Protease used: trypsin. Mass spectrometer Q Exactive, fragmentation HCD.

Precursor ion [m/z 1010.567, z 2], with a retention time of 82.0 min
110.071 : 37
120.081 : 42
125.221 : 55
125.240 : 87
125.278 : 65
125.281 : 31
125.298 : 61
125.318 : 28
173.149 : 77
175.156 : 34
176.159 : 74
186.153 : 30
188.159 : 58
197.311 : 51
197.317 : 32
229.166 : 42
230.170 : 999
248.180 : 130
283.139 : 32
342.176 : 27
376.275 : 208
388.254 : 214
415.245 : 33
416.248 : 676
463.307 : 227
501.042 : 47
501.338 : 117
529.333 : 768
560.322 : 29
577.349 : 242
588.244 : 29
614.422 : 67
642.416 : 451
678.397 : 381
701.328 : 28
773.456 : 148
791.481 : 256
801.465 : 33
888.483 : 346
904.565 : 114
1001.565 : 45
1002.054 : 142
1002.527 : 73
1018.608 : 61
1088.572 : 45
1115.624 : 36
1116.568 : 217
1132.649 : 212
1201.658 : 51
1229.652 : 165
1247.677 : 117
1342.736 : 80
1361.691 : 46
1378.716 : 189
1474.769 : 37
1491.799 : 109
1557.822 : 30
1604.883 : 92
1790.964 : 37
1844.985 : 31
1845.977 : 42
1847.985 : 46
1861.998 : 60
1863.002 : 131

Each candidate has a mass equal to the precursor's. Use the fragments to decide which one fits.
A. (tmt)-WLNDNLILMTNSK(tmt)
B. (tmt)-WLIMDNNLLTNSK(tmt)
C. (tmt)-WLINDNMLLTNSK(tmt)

Best fit: B
Matched ions (b and y): 10 for A, 22 for B and 16 for C.

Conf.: 0.99
Fragment matches:
230.17 → intact tag
342.18 → internal NNL
376.28 → y1
388.25 → a1
416.25 → b1
463.31 → y2
501.34 → a2
529.33 → b2
560.32 → y3-NH3
577.35 → y3
614.42 → a3
642.42 → b3
678.40 → y4
773.46 → b4
791.48 → y5
888.48 → b5
904.57 → y6
1001.57 → p-H2O^2
1002.05 → p-NH3^2
1002.53 → b6
1018.61 → y7
1088.57 → a7
1115.62 → y8-NH3
1116.57 → b7
1132.65 → y8
1201.66 → a8
1229.65 → b8
1247.68 → y9
1342.74 → b9
1361.69 → y10-NH3
1378.72 → y10
1474.77 → y11-NH3
1491.80 → y11
1557.82 → b11
1604.88 → y12